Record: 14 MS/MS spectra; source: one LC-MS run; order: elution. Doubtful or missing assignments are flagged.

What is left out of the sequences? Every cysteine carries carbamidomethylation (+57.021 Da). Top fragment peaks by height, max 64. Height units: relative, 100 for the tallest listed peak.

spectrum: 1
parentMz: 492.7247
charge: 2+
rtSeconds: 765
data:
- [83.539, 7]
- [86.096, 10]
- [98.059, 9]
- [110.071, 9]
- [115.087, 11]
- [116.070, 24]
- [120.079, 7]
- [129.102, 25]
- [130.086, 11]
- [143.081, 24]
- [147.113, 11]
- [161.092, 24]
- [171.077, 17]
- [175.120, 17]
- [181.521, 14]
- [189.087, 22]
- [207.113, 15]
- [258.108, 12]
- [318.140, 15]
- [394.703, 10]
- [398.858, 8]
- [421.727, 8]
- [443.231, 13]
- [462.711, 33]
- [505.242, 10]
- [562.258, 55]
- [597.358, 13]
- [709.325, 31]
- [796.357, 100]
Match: STSFGNSER
Conf.: 0.95
Chemical formula: C39H61N13O17 | Share of listed intensity explained: 50%
Ion assignments:
- 175.12: y1
- 562.26: y5
- 709.33: y6
- 796.36: y7
- 189.09: b2
- 171.08: b2-H2O
- 258.11: b3-H2O
- 161.09: a2
- 120.08: imm. F

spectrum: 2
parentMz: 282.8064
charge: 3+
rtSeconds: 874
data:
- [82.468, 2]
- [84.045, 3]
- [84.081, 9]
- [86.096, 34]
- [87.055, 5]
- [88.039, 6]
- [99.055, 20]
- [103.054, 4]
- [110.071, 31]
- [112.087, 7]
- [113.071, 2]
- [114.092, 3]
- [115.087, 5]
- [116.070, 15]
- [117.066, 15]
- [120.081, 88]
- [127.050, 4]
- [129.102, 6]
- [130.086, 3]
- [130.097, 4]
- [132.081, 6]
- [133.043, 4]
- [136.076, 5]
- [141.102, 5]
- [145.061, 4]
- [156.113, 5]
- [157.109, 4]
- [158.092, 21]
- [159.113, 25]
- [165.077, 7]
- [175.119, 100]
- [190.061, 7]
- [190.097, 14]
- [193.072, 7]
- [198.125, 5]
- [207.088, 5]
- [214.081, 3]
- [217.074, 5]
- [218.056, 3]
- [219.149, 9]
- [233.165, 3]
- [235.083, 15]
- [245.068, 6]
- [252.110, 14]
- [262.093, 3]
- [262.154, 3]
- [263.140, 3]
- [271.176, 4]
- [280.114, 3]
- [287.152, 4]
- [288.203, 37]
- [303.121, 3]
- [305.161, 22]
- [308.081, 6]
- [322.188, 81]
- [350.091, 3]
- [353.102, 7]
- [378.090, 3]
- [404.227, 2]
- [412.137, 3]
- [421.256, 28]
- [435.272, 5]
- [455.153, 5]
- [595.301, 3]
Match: not identified

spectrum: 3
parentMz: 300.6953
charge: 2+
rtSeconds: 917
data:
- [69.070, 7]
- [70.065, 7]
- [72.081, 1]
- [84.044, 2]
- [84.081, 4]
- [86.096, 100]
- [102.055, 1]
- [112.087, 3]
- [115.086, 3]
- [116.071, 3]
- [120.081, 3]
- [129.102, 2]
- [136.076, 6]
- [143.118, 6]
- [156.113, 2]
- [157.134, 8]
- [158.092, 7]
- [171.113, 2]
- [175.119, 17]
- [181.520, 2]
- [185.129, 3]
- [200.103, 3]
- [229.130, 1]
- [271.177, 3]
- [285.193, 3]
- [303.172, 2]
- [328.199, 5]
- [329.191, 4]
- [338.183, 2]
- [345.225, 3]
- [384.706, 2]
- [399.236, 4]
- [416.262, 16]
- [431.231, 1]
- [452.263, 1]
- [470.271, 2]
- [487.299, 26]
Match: unidentified

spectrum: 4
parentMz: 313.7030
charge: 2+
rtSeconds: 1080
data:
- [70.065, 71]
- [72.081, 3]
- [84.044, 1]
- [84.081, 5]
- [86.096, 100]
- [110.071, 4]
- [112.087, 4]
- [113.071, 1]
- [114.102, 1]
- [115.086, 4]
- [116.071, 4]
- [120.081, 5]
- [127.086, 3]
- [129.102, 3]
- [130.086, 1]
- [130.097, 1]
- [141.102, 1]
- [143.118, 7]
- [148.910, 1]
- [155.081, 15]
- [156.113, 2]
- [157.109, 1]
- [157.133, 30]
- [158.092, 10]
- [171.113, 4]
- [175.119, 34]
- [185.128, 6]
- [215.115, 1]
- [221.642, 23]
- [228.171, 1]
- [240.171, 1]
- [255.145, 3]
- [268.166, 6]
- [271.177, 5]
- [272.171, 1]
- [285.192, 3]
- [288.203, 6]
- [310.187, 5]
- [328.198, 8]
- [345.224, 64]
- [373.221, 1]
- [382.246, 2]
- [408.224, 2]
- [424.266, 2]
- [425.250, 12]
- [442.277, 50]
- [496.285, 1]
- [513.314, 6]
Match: unassigned

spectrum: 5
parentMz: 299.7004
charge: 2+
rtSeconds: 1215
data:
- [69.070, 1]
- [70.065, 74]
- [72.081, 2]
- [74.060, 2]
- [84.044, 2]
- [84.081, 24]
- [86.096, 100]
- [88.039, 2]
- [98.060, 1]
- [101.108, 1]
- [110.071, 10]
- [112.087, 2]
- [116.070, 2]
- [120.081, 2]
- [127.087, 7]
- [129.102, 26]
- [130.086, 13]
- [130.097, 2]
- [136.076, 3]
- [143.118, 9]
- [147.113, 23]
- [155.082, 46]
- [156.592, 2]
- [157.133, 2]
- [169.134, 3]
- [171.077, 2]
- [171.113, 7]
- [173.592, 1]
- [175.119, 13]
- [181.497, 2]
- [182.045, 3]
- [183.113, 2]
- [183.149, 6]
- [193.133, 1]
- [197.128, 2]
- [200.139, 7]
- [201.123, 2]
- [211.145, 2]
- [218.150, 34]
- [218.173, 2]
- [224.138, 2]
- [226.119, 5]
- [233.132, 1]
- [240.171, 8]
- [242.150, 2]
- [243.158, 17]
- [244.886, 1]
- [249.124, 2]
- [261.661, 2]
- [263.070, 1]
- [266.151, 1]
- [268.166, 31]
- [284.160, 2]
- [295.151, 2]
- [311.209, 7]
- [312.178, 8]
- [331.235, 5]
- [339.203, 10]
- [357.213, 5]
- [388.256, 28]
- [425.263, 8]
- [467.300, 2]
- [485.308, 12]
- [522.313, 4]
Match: no reliable match

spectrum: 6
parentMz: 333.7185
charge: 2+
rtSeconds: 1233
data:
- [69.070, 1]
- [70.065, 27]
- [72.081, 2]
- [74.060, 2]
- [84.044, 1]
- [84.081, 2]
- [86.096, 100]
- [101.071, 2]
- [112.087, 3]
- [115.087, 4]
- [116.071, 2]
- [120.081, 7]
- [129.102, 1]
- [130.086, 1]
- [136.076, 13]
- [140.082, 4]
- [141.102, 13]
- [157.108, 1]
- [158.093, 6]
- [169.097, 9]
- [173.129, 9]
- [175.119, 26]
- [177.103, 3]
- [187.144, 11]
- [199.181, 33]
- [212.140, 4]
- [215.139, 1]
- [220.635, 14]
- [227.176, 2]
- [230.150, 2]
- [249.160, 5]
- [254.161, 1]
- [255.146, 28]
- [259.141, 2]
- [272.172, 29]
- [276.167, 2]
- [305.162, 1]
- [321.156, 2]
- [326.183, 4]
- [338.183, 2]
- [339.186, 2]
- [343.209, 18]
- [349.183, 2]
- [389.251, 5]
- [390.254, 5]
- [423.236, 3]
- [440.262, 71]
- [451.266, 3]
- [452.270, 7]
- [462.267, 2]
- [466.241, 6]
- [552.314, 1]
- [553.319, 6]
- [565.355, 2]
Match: no peptide assigned

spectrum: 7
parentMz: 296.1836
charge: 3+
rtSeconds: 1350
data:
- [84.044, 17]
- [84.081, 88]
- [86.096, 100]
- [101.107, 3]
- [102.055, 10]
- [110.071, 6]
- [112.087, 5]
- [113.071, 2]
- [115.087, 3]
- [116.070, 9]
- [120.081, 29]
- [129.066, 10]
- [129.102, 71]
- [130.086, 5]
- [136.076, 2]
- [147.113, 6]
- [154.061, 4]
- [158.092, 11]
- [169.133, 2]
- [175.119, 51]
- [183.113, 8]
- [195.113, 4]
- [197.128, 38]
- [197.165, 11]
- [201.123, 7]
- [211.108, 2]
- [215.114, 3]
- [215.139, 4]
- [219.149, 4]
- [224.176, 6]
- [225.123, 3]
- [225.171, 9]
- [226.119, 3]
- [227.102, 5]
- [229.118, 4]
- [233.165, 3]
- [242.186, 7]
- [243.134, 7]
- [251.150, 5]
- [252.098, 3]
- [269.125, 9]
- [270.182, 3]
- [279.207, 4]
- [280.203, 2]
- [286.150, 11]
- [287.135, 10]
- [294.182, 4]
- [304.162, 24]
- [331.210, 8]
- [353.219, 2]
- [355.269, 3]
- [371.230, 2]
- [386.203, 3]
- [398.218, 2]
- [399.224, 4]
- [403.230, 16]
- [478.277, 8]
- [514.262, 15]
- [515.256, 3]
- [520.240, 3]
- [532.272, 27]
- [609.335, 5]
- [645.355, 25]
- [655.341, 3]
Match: LKIEVER
Conf.: 0.90
Chemical formula: C39H71N11O12 | Share of listed intensity explained: 60%
Ion assignments:
- 175.12: y1
- 304.16: y2
- 403.23: y3
- 532.27: y4
- 645.36: y5
- 242.19: b2
- 355.27: b3
- 158.09: y1-NH3
- 286.15: y2-H2O
- 287.14: y2-NH3
- 386.20: y3-NH3
- 514.26: y4-H2O
- 224.18: b2-H2O
- 169.13: b3-H2O++
- 201.12: int. EV-CO
- 211.11: int. EV-H2O
- 215.14: int. IE-CO
- 225.12: int. IE-H2O
- 229.12: int. EV
- 243.13: int. IE
- 353.22: int. KIE-H2O
- 371.23: int. KIE
- 84.04: imm. E-H2O
- 84.08: imm. K-NH3
- 86.10: imm. L/I
- 101.11: imm. K
- 102.06: imm. E
- 112.09: imm. R-NH3

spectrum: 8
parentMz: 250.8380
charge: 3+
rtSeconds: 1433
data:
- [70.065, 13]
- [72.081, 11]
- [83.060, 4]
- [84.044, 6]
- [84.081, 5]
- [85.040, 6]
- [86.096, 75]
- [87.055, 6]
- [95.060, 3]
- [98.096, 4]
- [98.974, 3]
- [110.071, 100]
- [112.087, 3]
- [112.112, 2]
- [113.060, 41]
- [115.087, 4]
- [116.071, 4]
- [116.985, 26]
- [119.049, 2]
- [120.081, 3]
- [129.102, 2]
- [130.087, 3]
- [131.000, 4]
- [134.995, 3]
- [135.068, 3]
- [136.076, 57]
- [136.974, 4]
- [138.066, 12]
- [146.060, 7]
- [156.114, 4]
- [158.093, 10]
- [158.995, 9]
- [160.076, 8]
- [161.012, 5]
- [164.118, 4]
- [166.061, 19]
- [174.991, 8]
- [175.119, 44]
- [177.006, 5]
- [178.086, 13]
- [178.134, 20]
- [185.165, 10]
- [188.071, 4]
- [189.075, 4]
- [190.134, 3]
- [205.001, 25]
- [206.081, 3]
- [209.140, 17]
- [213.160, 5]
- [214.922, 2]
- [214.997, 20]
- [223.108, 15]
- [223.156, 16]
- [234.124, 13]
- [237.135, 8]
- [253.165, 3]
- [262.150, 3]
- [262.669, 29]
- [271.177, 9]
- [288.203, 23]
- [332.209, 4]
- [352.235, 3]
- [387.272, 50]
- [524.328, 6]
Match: no reliable match

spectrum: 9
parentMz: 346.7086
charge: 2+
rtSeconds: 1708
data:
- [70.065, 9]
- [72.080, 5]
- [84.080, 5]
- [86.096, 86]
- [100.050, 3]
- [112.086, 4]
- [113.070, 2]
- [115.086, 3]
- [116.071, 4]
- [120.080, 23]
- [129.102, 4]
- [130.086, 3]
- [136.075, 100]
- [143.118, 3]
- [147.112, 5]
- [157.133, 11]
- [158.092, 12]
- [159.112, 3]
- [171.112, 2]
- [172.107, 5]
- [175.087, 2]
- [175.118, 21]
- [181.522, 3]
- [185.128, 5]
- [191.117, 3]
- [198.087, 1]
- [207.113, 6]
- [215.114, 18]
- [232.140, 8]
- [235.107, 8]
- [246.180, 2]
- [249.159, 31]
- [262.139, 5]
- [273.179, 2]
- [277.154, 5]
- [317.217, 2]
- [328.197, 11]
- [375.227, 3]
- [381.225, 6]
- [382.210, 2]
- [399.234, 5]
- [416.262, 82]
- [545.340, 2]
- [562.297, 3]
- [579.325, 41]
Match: unassigned

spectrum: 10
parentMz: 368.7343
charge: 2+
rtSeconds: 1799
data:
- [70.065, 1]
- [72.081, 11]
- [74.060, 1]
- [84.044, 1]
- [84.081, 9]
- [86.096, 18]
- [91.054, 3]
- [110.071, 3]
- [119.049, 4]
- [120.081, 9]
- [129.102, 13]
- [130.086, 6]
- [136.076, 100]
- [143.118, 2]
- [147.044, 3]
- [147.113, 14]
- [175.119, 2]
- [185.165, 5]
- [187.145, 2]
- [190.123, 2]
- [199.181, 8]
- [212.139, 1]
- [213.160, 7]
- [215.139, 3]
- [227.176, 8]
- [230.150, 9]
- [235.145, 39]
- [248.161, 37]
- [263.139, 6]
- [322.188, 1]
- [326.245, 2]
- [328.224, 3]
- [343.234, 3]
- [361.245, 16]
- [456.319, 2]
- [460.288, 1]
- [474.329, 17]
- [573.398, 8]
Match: not identified

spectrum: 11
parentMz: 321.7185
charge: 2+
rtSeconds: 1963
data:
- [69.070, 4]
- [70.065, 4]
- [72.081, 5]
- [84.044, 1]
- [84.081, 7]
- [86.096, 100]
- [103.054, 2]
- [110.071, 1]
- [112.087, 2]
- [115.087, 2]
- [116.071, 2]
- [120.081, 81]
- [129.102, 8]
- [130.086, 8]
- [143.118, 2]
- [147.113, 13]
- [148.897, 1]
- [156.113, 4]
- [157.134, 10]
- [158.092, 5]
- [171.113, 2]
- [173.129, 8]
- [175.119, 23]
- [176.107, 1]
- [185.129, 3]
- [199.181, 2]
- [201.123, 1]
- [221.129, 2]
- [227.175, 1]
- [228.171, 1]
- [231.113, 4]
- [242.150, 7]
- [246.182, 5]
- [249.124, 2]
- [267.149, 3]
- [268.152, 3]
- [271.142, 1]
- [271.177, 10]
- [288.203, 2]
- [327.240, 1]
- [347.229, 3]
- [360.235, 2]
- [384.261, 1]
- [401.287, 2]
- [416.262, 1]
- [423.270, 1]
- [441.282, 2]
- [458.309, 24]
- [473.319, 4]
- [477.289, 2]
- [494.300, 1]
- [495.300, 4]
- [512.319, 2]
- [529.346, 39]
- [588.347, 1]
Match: no confident match

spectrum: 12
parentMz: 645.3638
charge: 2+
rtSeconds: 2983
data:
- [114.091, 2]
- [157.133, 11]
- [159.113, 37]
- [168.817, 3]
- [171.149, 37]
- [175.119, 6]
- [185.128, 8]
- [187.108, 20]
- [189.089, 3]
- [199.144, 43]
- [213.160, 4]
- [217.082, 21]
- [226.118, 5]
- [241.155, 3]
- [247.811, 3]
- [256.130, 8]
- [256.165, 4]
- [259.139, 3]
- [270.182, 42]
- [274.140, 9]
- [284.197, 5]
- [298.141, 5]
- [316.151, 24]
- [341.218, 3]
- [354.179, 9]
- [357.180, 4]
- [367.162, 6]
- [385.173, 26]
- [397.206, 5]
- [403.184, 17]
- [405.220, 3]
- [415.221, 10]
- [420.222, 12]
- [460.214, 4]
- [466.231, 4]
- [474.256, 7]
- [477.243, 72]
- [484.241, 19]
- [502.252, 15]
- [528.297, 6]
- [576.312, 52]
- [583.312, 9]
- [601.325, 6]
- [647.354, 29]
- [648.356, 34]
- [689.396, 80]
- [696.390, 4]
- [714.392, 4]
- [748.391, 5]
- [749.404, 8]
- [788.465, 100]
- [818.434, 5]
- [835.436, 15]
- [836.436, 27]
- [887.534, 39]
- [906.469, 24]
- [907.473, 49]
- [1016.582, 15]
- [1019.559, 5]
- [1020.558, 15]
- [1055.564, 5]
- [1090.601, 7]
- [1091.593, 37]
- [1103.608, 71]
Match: unknown
A peptide near this m/z would explain some peaks: SVSEVVLVGGSTR [z=2] - y1 175.12, b2 187.11, b3 274.14, b4 403.18, y4 420.22, y5 477.24, b5 502.25, y6 576.31, y7 689.40, y8 788.47, y9 887.53, y11 1103.61

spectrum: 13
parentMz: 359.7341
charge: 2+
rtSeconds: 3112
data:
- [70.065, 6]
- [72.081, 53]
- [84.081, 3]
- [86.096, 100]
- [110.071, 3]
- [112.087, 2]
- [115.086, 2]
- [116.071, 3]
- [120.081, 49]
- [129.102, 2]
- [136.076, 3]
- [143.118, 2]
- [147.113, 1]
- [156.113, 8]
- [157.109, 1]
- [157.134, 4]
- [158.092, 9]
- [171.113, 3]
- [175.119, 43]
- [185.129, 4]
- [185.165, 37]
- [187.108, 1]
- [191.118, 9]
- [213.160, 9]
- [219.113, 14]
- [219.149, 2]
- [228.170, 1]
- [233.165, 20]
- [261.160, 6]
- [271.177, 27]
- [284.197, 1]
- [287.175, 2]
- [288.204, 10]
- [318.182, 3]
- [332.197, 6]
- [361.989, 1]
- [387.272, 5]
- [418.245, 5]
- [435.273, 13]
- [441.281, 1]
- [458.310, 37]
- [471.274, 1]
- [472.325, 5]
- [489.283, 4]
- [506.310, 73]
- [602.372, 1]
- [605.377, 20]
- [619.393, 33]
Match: unassigned

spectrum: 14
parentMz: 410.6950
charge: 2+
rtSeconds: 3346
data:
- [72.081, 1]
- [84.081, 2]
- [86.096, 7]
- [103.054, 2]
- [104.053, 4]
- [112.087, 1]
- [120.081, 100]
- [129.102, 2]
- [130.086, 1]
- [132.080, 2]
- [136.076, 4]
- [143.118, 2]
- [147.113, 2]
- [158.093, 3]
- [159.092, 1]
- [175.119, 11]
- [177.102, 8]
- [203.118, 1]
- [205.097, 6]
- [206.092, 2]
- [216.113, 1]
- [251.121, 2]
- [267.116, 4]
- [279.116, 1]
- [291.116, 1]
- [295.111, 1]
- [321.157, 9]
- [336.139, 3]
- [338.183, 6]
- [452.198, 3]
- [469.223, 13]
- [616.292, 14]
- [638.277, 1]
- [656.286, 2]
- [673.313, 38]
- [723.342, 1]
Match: no confident match

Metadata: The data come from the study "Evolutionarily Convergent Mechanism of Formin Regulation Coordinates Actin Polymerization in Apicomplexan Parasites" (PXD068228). Sample organism: Toxoplasma gondii ME49. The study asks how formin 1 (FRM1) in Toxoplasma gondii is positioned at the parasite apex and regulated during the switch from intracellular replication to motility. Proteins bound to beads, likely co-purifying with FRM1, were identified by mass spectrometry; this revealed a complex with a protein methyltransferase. Sample details: strain: ME49; extract: in-gel tryptic digest. Digestion: trypsin. Data were collected on Orbitrap Eclipse.